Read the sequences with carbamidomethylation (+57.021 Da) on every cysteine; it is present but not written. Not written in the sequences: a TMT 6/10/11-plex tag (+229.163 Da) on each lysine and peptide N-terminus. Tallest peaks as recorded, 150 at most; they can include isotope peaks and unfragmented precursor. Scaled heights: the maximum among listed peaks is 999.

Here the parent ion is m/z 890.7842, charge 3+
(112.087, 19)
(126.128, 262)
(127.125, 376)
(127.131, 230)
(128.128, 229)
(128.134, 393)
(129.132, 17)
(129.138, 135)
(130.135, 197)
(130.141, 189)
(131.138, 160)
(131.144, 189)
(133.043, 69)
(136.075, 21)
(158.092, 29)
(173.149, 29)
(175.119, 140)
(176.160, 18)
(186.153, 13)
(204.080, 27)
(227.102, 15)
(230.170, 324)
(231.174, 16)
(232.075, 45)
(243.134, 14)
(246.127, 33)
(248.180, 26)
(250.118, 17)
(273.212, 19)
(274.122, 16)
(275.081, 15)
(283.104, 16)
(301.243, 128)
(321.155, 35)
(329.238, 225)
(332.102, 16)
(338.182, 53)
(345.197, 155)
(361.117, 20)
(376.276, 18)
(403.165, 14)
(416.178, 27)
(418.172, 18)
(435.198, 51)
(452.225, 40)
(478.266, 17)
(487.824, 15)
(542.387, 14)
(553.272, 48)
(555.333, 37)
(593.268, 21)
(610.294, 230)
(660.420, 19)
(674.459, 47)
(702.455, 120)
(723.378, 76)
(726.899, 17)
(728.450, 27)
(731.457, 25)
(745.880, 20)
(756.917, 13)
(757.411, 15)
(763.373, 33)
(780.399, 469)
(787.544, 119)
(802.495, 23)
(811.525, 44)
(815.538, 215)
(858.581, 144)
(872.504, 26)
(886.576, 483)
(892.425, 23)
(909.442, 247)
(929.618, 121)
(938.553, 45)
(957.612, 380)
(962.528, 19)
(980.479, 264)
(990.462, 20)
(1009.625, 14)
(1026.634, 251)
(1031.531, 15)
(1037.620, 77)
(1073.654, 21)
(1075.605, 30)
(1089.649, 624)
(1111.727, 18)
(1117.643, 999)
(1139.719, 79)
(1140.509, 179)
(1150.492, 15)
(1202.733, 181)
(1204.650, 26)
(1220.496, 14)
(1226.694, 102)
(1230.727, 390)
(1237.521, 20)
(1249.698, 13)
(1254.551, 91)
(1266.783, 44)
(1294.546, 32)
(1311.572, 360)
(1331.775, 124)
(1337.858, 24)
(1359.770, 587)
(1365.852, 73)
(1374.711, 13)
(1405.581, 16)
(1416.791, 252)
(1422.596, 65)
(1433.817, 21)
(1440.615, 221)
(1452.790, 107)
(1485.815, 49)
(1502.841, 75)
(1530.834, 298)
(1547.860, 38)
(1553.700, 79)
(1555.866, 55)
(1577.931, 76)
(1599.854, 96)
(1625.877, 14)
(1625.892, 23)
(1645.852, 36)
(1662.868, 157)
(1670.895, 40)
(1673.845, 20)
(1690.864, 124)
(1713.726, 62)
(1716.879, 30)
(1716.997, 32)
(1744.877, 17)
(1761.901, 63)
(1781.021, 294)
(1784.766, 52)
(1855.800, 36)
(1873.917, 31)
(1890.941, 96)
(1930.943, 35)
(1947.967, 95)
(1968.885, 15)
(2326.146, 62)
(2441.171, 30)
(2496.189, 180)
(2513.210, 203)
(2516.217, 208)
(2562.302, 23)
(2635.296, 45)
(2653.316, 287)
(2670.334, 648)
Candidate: DKLAACLEGNCAEGLGTNYR, almost certain
Mods: only the fixed ones
Error: +0.0 ppm
Bonds covered: 19 of 19
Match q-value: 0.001
Protein: Prothrombin (F2, P00734)
Location: 98-117
Observed mass: 2669.331 Da
Residues the ladder does not order: none
Interpreted peaks:
112.087 imm. R-NH3
126.128 reporter
127.125 reporter
127.131 reporter
128.128 reporter
128.134 reporter
129.132 reporter
129.138 reporter
130.135 reporter
130.141 reporter
131.138 reporter
131.144 reporter
133.043 imm. C(cam)
136.075 imm. Y
158.092 y1-NH3+
175.119 y1+
204.080 int. AC-CO
230.170 intact tag
231.174 intact tag isotope
232.075 int. AC
243.134 int. LE
246.127 int. CL-CO
274.122 int. CL
275.081 int. NC
321.155 y2-NH3+
332.102 int. GNC
338.182 y2+
345.197 b1+
361.117 int. CAE
403.165 int. CLE
435.198 y3-NH3+
452.225 y3+
542.387 int. KLA
553.272 y4+
593.268 y5-NH3+
610.294 y5+
674.459 a2+
702.455 b2+
723.378 y6+
756.917 b10-H2O++
757.411 b10-NH3++
763.373 y7-NH3+
780.399 y7+
787.544 a3+
815.538 b3+
858.581 a4+
886.576 b4+
909.442 y8+
929.618 a5+
957.612 b5+
980.479 y9+
1089.649 a6+
1117.643 b6+
1140.509 y10+
1202.733 a7+
1230.727 b7+
1237.521 y11-NH3+
1254.551 y11+
1294.546 y12-NH3+
1311.572 y12+
1331.775 a8+
1359.770 b8+
1416.791 b9+
1422.596 y13-H2O+
1440.615 y13+
1502.841 a10+
1530.834 b10+
1553.700 y14+
1662.868 a11+
1673.845 b11-NH3+
1690.864 b11+
1713.726 y15+
1744.877 b12-NH3+
1761.901 b12+
1784.766 y16+
1855.800 y17+
1873.917 b13-NH3+
1890.941 b13+
1930.943 b14-NH3+
1947.967 b14+
1968.885 y18+
2326.146 y19+
2670.334 parent+

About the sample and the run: The analysed material came from Homo sapiens. Recorded for this sample: material: esophageal biopsy; multiplexed: Barrett's esophagus, paired adjacent normal and non-Barrett's control biopsies. Protein cleavage by trypsin. Measurements were performed with Q Exactive HF-X as the instrument. Fragments with a clear isotope pattern were recalculated as singly charged ions.